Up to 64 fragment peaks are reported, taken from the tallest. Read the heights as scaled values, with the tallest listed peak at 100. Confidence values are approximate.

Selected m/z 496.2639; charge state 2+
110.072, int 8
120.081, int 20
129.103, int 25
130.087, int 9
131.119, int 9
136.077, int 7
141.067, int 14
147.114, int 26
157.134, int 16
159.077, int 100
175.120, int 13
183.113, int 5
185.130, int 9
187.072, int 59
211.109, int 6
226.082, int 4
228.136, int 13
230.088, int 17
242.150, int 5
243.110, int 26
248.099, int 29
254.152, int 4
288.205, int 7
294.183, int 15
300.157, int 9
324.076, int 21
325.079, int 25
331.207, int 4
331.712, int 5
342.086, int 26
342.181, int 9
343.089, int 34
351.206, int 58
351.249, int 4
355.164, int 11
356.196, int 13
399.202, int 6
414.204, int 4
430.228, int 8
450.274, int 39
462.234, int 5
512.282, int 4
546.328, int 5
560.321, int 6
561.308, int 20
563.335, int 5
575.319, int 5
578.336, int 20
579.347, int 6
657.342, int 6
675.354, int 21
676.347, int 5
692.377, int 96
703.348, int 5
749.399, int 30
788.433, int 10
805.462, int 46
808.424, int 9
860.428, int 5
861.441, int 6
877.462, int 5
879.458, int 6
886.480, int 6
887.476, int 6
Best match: DALNQVGFK [99%]
Mods: none; Monoisotopic mass: 990.5134 Da; Matched intensity: 63%; Bonds covered: 7 of 8; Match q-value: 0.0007; Neutral mass: 990.513 Da
Annotation:
mz,ion
120.081,imm. F
129.103,y1-H2O
130.087,y1-NH3
147.114,y1
157.134,int AL-CO
159.077,a2
185.130,int AL
187.072,b2
228.136,int LN
243.110,int NQ
294.183,y2
300.157,b3
342.181,int NQV
351.206,y3
356.196,int LNQ
399.202,int NQVG
414.204,b4
450.274,y4
561.308,y5-NH3
578.336,y5
675.354,y6-NH3
692.377,y6
788.433,y7-NH3
805.462,y7

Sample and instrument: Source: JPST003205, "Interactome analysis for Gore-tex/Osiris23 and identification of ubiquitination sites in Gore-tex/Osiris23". The sample was taken from Drosophila melanogaster. Proteolysis was carried out with trypsin.